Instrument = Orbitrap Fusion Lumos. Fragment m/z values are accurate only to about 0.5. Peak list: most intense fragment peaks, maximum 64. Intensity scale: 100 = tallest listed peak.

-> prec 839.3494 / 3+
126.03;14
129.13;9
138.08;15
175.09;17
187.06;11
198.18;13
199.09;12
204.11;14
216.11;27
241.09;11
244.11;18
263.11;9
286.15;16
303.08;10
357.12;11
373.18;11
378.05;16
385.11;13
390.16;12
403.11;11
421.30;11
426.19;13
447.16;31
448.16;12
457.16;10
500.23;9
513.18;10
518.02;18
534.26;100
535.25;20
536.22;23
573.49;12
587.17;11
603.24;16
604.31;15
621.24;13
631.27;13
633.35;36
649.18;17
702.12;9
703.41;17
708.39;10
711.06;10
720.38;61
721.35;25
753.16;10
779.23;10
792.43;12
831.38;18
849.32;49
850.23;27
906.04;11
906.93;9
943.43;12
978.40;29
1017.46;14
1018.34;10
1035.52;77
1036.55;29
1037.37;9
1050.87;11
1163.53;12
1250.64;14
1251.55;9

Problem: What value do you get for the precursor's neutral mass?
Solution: The calculation (m/z − 1.00728) × 3 returns 2515.026 Da.

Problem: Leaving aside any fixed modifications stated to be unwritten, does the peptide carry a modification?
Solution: Yes. Modification entry: oxidation on M3.

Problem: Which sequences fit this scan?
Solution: GTM(+15.99)DDISQEEGSSQGEESVSGSQR
Match confidence: 0.99

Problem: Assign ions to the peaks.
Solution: 175.09 y1; 286.15 y2-NH3; 303.08 y2; 373.18 y3-NH3; 390.16 y3; 403.11 b4-H2O; 447.16 y4; 448.16 y4 13C; 534.26 y5; 535.25 y5 13C; 536.22 b5; 621.24 a6; 631.27 b6-H2O; 633.35 y6; 649.18 b6; 720.38 y7; 721.35 y7 13C; 831.38 y8-H2O; 849.32 y8; 850.23 y8 13C; 978.40 y9; 1017.46 y10-H2O; 1018.34 y10-H2O 13C; 1035.52 y10 or b20^2; 1163.53 y11; 1250.64 y12; 1251.55 y12 13C

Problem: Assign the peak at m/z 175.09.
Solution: The ion observed at m/z 175.09 is y1. It represents the last residue (R), charge 1+.